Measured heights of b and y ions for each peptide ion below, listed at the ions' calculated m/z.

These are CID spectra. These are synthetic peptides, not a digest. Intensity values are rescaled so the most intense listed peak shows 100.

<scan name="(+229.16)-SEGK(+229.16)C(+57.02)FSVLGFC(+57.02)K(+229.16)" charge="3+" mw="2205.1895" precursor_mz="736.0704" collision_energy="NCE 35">
<mz>268.657 317.202 342.191 370.702 376.276 427.244 430.766 503.266 510.781 520.294 536.306 584.315 593.828 627.831 673.844 677.365 683.375 740.396 762.418 835.952 852.472 853.480 915.968 945.505 952.549 1020.555 1039.581 1167.623 1186.649 1353.724</mz>
<relInt>2 1 3 1 30 2 16 2 12 13 29 13 2 75 4 100 23 8 33 9 1 49 15 1 9 2 6 2 3 2</relInt>
<label>"y2++" "b1" "y3++" "y4++" "y1" "y5++" "b4++" "b3" "b5++" "y7++" "y2" "b6++" "y8++" "b7++" "y9++" "b8++" "y3" "y4" "b10++" "b11++" "y10++" "y5" "b12++" "y12++" "y6" "b5" "y7" "b6" "y8" "b8"</label>
</scan>

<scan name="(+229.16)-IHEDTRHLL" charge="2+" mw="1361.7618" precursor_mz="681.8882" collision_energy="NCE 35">
<mz>343.254 382.245 480.313 491.269 510.765 538.346 559.799 609.356 616.341 639.394 724.383 754.421 825.430 883.463 981.531 1020.522</mz>
<relInt>9 5 6 5 3 3 5 8 26 100 95 5 1 3 6 15</relInt>
<label>"b1" "y3" "b2" "b6++" "y8++" "y4" "b7++" "b3" "b8++" "y5" "b4" "y6" "b5" "y7" "b6" "y8"</label>
</scan>

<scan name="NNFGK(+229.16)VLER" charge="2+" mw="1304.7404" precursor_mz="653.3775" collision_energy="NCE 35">
<mz>229.093 304.162 376.162 395.724 417.246 433.183 437.290 445.258 465.800 501.800 516.314 539.335 566.322 596.356 790.441 873.572 889.509 930.593 1002.593 1077.662 1131.636</mz>
<relInt>10 5 6 1 13 1 8 3 15 1 14 43 10 38 24 9 28 25 24 22 100</relInt>
<label>"b2" "y2" "b3" "b5++" "y3" "b4" "y5++" "b6++" "y6++" "b7++" "y4" "y7++" "b8++" "y8++" "b5" "y5" "b6" "y6" "b7" "y7" "b8"</label>
</scan>

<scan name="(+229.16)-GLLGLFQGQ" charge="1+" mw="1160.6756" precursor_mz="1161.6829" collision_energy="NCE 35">
<mz>400.276 513.360 570.381 649.330 683.465 762.414 830.534 875.499 958.592 1015.614</mz>
<relInt>11 26 39 2 61 4 63 2 100 47</relInt>
<label>"b2" "b3" "b4" "y6" "b5" "y7" "b6" "y8" "b7" "b8"</label>
</scan>

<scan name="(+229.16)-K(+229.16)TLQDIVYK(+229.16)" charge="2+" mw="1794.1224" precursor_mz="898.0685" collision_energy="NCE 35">
<mz>376.276 522.826 539.339 579.368 587.428 628.903 638.407 688.476 710.434 751.492 801.560 866.518 929.618 994.577 1044.645 1107.661 1157.729 1208.709 1256.798 1419.861</mz>
<relInt>21 21 47 8 20 13 18 9 6 87 9 15 13 9 100 11 23 23 39 20</relInt>
<label>"y1" "b5++" "y2" "b6++" "b1" "b7++" "y3" "b2" "b8++" "y4" "b3" "y5" "b4" "y6" "b5" "y7" "b6" "y8" "b7" "b8"</label>
</scan>

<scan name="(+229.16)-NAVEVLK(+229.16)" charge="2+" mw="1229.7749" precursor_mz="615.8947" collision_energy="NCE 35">
<mz>344.213 359.239 376.276 415.250 489.360 514.319 588.428 643.361 717.471 742.430 816.539 855.514 887.576</mz>
<relInt>56 2 70 83 75 86 75 88 100 77 66 45 54</relInt>
<label>"b1" "y4++" "y1" "b2" "y2" "b3" "y3" "b4" "y4" "b5" "y5" "b6" "y6"</label>
</scan>

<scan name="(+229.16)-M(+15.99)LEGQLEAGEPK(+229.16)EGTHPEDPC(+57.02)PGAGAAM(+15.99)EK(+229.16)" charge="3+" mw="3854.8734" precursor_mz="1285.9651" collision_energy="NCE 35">
<mz>376.276 505.318 618.799 619.332 667.326 723.391 724.839 804.412 837.887 851.449 879.479 906.416 917.496 922.487 944.000 956.940 972.511 979.508 985.451 1023.035 1046.539 1049.972 1076.561 1091.564 1117.576 1140.091 1174.598 1204.612 1228.601 1236.591 1262.125 1303.640 1333.644 1341.649 1370.160 1390.667 1405.678 1439.194 1448.671 1467.704 1470.199 1567.252 1602.771 1619.281 1674.766 1676.288 1683.803 1740.345 1740.810 1757.951 1811.825 1886.993 1969.895</mz>
<relInt>1 2 1 5 1 1 1 2 4 2 3 3 4 2 4 1 3 2 6 2 9 1 8 17 7 1 1 8 7 20 100 11 88 4 4 4 5 3 4 1 2 3 1 12 20 9 2 1 7 2 2 3 2</relInt>
<label>"y1" "y2" "y10++" "b3" "y11++" "y4" "y12++" "b5" "y14++" "y6" "b12++" "y15++" "b6" "y7" "b13++" "y16++" "b14++" "y8" "y17++" "b15++" "b7" "y18++" "y9" "b16++" "b8" "b17++" "b9" "b18++" "y19++" "y10" "b19++" "b10" "y11" "y21++" "y22++" "b21++" "y23++" "b22++" "y12" "b23++" "y24++" "b26++" "b27++" "y27++" "y14" "b28++" "y28++" "y29++" "b29++" "b12" "y15" "b13" "y17"</label>
</scan>